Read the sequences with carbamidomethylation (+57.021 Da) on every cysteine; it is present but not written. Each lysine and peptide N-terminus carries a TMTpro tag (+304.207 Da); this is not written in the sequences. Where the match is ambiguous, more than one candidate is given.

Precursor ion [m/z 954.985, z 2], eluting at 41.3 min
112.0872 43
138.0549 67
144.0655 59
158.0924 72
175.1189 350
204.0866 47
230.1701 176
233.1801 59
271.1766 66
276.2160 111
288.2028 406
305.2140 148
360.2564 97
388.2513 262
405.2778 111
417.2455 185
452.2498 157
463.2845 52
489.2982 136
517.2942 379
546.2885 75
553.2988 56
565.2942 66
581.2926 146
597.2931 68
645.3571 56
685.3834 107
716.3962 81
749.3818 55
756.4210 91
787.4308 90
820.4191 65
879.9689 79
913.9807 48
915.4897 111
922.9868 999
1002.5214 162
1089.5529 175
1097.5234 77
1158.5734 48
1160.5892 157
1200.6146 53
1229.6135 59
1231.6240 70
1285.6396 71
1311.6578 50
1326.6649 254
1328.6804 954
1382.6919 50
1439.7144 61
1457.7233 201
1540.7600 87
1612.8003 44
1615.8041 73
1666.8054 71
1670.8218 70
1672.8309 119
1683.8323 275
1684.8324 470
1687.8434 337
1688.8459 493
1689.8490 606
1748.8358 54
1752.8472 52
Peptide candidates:
* M(ox)EPAASSQAAVEELR - 0.99
Explained intensity: 54%
Cleavages seen: 14 of 14
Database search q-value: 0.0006
Protein: SH3 domain-containing kinase-binding protein 1 (SH3KBP1, Q96B97)
Species: Homo sapiens
Neutral mass: 1907.955 Da
Residues whose order the peaks leave open: none
Labelled peaks: 112.0872 [R-NH3 immonium], 158.0924 [y1-NH3], 175.1189 [y1], 271.1766 [y2-NH3], 288.2028 [y2], 305.2140 [tag ion], 417.2455 [y3], 452.2498 [b1], 517.2942 [b2-CH4SO], 546.2885 [y4], 553.2988 [a2], 581.2926 [b2], 645.3571 [y5], 685.3834 [b4-CH4SO], 716.3962 [y6], 749.3818 [b4], 756.4210 [b5-CH4SO], 787.4308 [y7], 820.4191 [b5], 915.4897 [y8], 922.9868 [p-CH4SO++], 1002.5214 [y9], 1089.5529 [y10], 1160.5892 [y11], 1200.6146 [b10-CH4SO], 1231.6240 [y12], 1311.6578 [y13-NH3], 1328.6804 [y13], 1439.7144 [y14-H2O], 1457.7233 [y14]

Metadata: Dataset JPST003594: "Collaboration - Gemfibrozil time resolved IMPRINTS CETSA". The sample is from Homo sapiens. Sample details: strain: PC3; fraction: 18. The proteins were cleaved with trypsin. Mass spectrometer: Q Exactive. Fragmentation method: HCD.